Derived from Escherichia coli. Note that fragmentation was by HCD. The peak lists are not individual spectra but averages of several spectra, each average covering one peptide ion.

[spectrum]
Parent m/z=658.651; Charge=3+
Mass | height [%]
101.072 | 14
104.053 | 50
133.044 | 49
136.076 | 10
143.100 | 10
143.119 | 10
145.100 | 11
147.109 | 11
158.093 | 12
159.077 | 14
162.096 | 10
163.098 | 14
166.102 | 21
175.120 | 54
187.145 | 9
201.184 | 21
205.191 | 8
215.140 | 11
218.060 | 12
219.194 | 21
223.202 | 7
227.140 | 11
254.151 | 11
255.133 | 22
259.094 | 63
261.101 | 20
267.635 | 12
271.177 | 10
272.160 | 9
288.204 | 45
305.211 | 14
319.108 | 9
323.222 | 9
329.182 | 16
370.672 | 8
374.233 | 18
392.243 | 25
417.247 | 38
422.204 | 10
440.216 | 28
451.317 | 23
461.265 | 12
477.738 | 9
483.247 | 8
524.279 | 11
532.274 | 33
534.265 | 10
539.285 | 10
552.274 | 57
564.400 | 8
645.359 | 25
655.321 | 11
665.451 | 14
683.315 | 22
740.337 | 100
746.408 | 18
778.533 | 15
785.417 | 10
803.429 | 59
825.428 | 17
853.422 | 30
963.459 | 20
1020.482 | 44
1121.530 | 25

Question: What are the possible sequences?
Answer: (itraq8)-SC(cam)MGLTGC(cam)GTIDELR [secure, 99%]

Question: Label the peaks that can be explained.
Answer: 175.120 -> y1 +R, 288.204 -> y2 +L, 417.247 -> y3 +E, 532.274 -> y4 +D, 645.359 -> y5 +I, 746.408 -> y6 +T, 803.429 -> y7 +G, 963.459 -> y8 +C(cam), 1020.482 -> y9 +G, 1121.530 -> y10 +T, 392.243 -> b1 +(itraq8)-S, 552.274 -> b2 +C(cam), 683.315 -> b3 +M, 740.337 -> b4 +G, 853.422 -> b5 +L, 158.093 -> y1-17, 271.177 -> y2-17, 785.417 -> y7-18, 534.265 -> b2-18, 524.279 -> a2, 655.321 -> a3, 825.428 -> a5, 159.077 -> int TG, 187.145 -> int LT-28, 215.140 -> int LT, 218.060 -> int GC(cam), 254.151 -> int GLT-18, 272.160 -> int GLT, 319.108 -> int TGC(cam), 329.182 -> int GLTG, 104.053 -> Imm-M, 133.044 -> Imm-C(cam), 305.211 -> tag ion

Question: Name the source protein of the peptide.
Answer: Inosine-5'-monophosphate dehydrogenase (guaB, P0ADG7), residues 440 to 454.

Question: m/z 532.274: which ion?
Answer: Peak at m/z 532.274, assigned y4: the last 4 residues (DELR), charge 1+.

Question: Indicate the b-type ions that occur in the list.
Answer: b1, b2, b3, b4 and b5.